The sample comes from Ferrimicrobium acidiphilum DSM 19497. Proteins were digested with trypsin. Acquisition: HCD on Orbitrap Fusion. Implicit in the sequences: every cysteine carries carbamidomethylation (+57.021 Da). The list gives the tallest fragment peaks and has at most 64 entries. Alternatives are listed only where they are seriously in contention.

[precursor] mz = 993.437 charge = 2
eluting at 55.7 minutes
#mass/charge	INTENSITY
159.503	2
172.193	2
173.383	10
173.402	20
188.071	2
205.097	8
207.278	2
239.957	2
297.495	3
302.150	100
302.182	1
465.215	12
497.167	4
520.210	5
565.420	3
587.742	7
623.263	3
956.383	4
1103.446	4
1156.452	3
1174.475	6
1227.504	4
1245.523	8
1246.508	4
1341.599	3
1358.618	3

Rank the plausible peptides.
SDVAM[Oxidation]YDSAFAALYYPW
Confidence: firm, 99%

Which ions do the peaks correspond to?
205.097 is y1+ +W | 302.150 is y2+ +P | 465.215 is y3+ +Y | 520.210 is b5+ | 956.383 is b9+ | 1103.446 is b10+ +F | 1174.475 is b11+ +A | 1245.523 is b12+ +A | 1358.618 is b13+ +L | 1156.452 is b11-H2O+ | 1227.504 is b12-H2O+

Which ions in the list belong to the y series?
y1, y2 and y3.

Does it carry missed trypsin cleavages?
Missed cleavages: none.

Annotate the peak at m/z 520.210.
That's b5+ at m/z 520.210, in other words the first 5 residues (SDVAM), charge 1+.